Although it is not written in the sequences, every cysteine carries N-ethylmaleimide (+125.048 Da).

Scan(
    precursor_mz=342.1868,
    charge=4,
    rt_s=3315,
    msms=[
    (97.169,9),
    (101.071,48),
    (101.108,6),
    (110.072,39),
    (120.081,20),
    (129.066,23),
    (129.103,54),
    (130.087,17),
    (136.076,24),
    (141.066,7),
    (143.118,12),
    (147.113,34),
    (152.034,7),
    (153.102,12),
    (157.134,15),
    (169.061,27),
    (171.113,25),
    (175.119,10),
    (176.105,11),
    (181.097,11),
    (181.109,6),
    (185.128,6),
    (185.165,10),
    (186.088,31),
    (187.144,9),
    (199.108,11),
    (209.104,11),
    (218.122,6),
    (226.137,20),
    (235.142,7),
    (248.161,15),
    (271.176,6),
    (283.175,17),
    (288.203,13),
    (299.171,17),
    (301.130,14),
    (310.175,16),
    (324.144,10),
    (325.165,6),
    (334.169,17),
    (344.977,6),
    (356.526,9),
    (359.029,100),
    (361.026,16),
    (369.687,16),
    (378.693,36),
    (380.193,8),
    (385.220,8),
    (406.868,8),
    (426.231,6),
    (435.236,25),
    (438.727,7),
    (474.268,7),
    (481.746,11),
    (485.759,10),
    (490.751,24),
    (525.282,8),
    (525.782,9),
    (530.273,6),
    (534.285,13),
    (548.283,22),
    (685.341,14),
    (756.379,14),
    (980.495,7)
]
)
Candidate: LGQPTLAHYHTK - very strong, 99%
PTMs: none; Elemental formula: C62H96N18O17; Monoisotopic mass: 1364.7201 Da; Precursor mass error: -1.5 ppm; Cleavages seen: 10 of 11; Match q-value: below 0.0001
Fragment assignments: 101.07 is imm. Q; 101.11 is imm. K; 110.07 is imm. H; 129.10 is y1-H2O; 130.09 is y1-NH3; 136.08 is imm. Y; 143.12 is a2; 147.11 is y1; 153.10 is b2-H2O; 171.11 is b2; 248.16 is y2; 271.18 is a3; 299.17 is b3; 334.17 is y5-H2O 2+; 356.53 is y9 3+; 369.69 is y6-H2O 2+; 378.69 is y6 2+; 385.22 is y3; 426.23 is y7-H2O 2+; 435.24 is y7 2+; 485.76 is y8 2+; 525.28 is y9-H2O 2+; 525.78 is y9-H2O 2+ isotope; 530.27 is y4-H2O; 534.29 is y9 2+; 548.28 is y4; 685.34 is y5; 756.38 is y6

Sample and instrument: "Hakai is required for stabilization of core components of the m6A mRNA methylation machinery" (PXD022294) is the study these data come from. The material is from Drosophila melanogaster. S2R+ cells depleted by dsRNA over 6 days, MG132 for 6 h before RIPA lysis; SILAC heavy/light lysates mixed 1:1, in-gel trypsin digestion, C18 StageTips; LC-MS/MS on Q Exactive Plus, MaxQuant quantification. Conditions of this sample: strain: S2R+; material: cells; genotype: control knockdown (lacZ dsRNA). The peptides result from digestion with trypsin. Instrument: Q Exactive Plus; fragmentation: HCD.